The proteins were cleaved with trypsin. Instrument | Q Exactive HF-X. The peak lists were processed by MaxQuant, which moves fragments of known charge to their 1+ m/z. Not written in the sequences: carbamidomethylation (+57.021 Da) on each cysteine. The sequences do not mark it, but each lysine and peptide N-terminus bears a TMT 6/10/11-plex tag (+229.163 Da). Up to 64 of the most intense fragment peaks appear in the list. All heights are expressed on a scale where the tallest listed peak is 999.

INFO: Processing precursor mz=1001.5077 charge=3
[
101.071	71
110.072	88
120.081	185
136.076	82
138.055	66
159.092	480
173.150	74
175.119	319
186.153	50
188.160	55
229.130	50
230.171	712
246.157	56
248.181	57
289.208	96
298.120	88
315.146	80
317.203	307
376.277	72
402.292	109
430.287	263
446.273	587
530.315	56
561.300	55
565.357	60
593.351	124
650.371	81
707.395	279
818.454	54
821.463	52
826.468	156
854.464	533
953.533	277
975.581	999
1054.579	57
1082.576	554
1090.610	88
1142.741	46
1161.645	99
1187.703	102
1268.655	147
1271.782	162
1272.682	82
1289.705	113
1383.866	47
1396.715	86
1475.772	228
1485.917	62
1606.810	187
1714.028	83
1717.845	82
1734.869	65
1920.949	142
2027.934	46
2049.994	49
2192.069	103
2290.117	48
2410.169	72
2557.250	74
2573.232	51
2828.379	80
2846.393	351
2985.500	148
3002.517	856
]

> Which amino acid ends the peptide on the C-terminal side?
R, arginine.

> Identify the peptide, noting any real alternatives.
SLYGGFVEWQMGEQADGKDSIAR
Conf.: very strong
Other possibilities: n/a

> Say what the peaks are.
mz,ion
101.071,immonium Q
120.081,immonium F
136.076,immonium Y
159.092,immonium W
175.119,y1
229.130,y2-NH3
230.171,tag ion
246.157,y2
289.208,a1
315.146,int(WQ)
317.203,b1
402.292,a2
430.287,b2
446.273,y4
530.315,int(DGK)
561.300,y5
565.357,a3
593.351,b3
650.371,b4
707.395,b5
826.468,a6
854.464,b6
953.533,b7
975.581,y7
1054.579,a8
1082.576,b8
1090.610,y8
1161.645,y9
1268.655,b9
1272.682,y10-NH3
1289.705,y10
1396.715,b10
1475.772,y12
1606.810,y13
1717.845,y14-NH3
1734.869,y14
1920.949,y15
2027.934,b16
2049.994,y16
2410.169,y20
2557.250,b19
2573.232,y21
3002.517,prec

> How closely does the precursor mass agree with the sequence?
Since the calculated m/z is 1001.5076, the error works out to +0.1 ppm.

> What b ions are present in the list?
b1, b2, b3, b4, b5, b6, b7, b8, b9, b10, b16 and b19.

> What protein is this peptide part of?
Diphosphomevalonate decarboxylase (MVD, P53602), residues 162 to 184.

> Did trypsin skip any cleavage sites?
1, located after K18.